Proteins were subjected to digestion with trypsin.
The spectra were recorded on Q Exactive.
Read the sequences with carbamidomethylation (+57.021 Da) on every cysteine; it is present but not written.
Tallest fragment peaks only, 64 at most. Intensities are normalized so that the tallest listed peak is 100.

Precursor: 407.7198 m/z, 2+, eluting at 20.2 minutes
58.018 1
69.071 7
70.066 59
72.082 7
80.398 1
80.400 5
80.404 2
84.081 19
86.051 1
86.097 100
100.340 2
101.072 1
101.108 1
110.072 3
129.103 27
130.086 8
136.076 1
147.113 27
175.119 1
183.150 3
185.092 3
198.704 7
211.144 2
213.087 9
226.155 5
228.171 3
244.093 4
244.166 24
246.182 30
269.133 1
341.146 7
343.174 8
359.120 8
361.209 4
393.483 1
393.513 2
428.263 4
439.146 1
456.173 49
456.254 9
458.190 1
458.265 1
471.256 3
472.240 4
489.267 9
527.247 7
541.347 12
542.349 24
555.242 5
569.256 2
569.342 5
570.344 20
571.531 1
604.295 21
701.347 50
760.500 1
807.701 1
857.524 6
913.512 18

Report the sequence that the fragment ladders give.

Since the precursor at m/z 407.7198 has charge 2+, its neutral mass is 813.425 Da.

y ions: C-terminus first, starting mass water plus a proton (19.018):
y1 147.113: +128.095 = K
y2 246.182: +99.069 = V
y3 361.209: +115.027 = D
y4 489.267: +128.058 = Q
y5 604.295: +115.028 = D
y6 701.347: +97.052 = P
From the last y ion to the whole peptide (MH+): 113.09 = L/I

For the b series, read from the N-terminus and start from a proton (1.007):
b2 211.144: +210.137 = a gap, perhaps L/I + P
b ion 569.256: +358.112 = a gap (residues unknown)
Taking water and the last b ion from MH+ leaves 227.17 = a gap, perhaps K + V

The match is IPDQDVK (calculated mass 813.423 Da). Telling L from I takes more than these masses.

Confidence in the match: secure
Peak labels: immonium P 70.07; immonium V 72.08; immonium K-NH3 84.08; immonium L/I 86.10; immonium Q 101.07; immonium K 101.11; y1-H2O 129.10; y1-NH3 130.09; y1 147.11; a2 183.15; int PD-CO 185.09; b2 211.14; int PD 213.09; y2-H2O 228.17; int DQ 244.09; y2 246.18; int PDQ 341.15; int DQD 359.12; y3 361.21; int PDQD 456.17; int DQDV 458.19; y4-H2O 471.26; y4-NH3 472.24; y4 489.27; int PDQDV 555.24; b5 569.26; y5 604.30; y6 701.35